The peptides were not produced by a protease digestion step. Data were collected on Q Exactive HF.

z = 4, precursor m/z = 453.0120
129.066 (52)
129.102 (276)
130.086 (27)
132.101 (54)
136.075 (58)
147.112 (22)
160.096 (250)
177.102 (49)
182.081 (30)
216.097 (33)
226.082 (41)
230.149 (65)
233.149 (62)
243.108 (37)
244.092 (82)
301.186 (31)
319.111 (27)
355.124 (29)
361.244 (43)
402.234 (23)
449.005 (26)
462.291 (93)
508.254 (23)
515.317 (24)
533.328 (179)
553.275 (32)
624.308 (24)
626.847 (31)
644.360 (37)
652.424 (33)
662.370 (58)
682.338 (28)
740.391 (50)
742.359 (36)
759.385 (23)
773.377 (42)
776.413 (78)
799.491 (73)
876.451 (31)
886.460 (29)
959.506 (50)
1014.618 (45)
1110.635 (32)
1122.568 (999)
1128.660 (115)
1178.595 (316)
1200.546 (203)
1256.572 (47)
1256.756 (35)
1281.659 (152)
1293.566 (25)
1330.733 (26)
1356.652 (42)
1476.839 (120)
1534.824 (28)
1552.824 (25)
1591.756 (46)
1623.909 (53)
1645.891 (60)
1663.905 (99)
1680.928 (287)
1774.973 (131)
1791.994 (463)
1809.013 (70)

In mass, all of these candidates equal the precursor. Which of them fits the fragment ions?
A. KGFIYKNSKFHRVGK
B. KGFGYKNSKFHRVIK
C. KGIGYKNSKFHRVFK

Candidate B.

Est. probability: 99%
What each peak is: 129.102 [y1-H2O], 130.086 [y1-NH3], 136.075 [immonium Y], 147.112 [y1], 553.275 [b5], 652.424 [y5], 799.491 [y6], 1014.618 [y8], 1128.660 [y9], 1256.756 [y10], 1476.839 [y12], 1623.909 [y13], 1645.891 [b14-NH3], 1663.905 [y14-NH3], 1680.928 [y14], 1809.013 [prec]